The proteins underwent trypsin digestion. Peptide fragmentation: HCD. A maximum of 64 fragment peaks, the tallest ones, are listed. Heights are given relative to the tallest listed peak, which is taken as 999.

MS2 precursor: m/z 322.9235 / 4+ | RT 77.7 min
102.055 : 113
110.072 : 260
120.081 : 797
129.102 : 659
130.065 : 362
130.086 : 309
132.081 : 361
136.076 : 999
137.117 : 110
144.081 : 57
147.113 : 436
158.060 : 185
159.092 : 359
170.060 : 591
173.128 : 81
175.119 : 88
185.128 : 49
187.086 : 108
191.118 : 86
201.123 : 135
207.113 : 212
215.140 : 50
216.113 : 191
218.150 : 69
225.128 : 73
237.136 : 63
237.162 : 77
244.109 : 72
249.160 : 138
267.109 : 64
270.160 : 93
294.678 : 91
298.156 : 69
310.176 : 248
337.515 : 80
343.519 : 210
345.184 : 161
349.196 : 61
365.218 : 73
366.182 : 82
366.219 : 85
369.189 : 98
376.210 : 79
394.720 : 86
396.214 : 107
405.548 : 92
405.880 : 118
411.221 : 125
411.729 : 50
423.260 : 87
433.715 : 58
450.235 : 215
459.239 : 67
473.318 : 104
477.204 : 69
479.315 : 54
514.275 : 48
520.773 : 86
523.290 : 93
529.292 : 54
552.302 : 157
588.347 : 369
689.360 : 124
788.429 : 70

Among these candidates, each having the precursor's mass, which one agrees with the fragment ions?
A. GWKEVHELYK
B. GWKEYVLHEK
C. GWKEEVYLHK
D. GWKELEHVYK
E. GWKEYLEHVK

Option A, GWKEVHELYK. Matched b and y ions: 15 for A, 9 for B, 8 for C, 9 for D and 8 for E.

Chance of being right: 99%
Fragment ions: 102.055 -> immonium E, 110.072 -> immonium H, 129.102 -> y1-H2O, 130.086 -> y1-NH3, 136.076 -> immonium Y, 147.113 -> y1, 159.092 -> immonium W, 216.113 -> a2, 244.109 -> b2, 310.176 -> y2, 345.184 -> y5²⁺, 349.196 -> y8³⁺, 369.189 -> b6²⁺, 394.720 -> y6²⁺, 411.221 -> y9³⁺, 423.260 -> y3, 433.715 -> b7²⁺, 450.235 -> y7-H2O²⁺, 459.239 -> y7²⁺, 514.275 -> y8-H2O²⁺, 523.290 -> y8²⁺, 552.302 -> y4, 689.360 -> y5, 788.429 -> y6